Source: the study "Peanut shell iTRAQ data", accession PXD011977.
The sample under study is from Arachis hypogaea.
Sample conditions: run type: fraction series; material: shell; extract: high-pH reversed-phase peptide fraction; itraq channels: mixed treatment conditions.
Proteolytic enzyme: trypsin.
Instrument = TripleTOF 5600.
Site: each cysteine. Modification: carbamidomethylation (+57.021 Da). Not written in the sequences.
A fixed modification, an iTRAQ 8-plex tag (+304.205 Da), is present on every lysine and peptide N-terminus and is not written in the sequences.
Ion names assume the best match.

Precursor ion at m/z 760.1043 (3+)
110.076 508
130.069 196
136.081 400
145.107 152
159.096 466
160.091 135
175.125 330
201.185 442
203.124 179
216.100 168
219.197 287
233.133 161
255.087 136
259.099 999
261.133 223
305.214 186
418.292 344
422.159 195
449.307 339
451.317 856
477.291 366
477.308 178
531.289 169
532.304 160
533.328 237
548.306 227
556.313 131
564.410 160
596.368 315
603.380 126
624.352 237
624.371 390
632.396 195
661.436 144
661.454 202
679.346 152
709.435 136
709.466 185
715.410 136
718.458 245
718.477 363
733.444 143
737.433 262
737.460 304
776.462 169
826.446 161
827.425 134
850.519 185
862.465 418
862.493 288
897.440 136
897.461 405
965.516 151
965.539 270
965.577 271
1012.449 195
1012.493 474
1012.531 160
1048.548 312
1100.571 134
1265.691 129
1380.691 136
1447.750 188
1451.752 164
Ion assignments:
| m/z | ion |
|---|---|
| 451.317 | y1 |
| 564.410 | y2 |
| 661.454 | y3 |
| 718.477 | y4 |
| 418.292 | b1 |
| 533.328 | b2 |
| 632.396 | b3 |
| 733.444 | b4 |
| 862.493 | b5 |
| 1048.548 | b6 |
| 1447.750 | b10 |
| 305.214 | intact tag |
ID: LDVTEWLTNALGPLK
Posterior probability: 99%
Modified residues: only the fixed ones | Formula: C91[13C]14H172N24[15N]2O29 | Intensity explained: 21% | Bond coverage: 11 of 14 | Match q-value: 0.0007